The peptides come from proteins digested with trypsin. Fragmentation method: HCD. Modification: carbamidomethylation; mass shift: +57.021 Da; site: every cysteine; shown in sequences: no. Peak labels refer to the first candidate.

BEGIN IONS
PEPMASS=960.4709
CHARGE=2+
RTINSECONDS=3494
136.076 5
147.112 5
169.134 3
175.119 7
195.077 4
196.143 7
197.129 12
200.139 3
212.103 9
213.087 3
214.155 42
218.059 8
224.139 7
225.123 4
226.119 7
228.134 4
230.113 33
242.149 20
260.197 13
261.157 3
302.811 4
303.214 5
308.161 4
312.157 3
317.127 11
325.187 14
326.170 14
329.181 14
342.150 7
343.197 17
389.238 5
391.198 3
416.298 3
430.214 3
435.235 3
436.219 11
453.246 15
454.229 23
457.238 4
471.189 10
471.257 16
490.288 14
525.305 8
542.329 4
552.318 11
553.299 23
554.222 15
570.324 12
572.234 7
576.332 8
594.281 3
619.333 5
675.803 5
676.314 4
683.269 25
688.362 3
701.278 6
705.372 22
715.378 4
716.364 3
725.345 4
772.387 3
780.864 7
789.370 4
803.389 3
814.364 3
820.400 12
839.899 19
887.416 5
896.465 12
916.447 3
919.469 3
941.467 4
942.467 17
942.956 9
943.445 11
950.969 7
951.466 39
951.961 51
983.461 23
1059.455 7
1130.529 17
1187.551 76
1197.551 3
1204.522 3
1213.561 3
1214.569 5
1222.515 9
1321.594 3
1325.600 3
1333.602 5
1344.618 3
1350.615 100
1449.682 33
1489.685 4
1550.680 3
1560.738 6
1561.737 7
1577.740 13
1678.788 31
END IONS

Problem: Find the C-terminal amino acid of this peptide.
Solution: That is lysine (K).

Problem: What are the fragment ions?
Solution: 147.112 is y1+ +K; 303.214 is y2+ +R; 416.298 is y3+ +L; 576.332 is y4+ +C; 705.372 is y5+ +E; 820.400 is y6+ +D; 983.461 is y7+ +Y; 1130.529 is y8+ +F; 1187.551 is y9+ +G; 594.281 is y9++; 1350.615 is y10+ +Y; 1449.682 is y11+ +V; 725.345 is y11++; 1577.740 is y12+ +Q; 789.370 is y12++; 1678.788 is y13+ +T; 839.899 is y13++; 242.149 is b2+ +QI; 343.197 is b3+ +T; 471.257 is b4+ +Q; 570.324 is b5+ +V; 1344.618 is b11+; 887.416 is b14++ +CLR; 780.864 is y12-NH3++; 224.139 is b2-H2O+; 225.123 is b2-NH3+; 325.187 is b3-H2O+; 326.170 is b3-NH3+; 453.246 is b4-H2O+; 454.229 is b4-NH3+; 552.318 is b5-H2O+; 553.299 is b5-NH3+; 715.378 is b6-H2O+; 716.364 is b6-NH3+; 919.469 is b8-H2O+; 1197.551 is b10-H2O+; 214.155 is a2+; 542.329 is a5+; 951.466 is precursor-H2O++; 951.961 is precursor-NH3++; 200.139 is internal-QV-CO; 212.103 is internal-TQ-H2O; 228.134 is internal-QV; 230.113 is internal-TQ; 329.181 is internal-TQV; 391.198 is internal-QVY; 136.076 is immonium Y

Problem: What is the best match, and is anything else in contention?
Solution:
  QITQVYGFYDECLRK: 99%

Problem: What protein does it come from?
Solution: Serine/threonine-protein phosphatase 4 catalytic subunit (Ppp4c, P97470), residues 119 to 133; it is shared, with other genes numbering 2.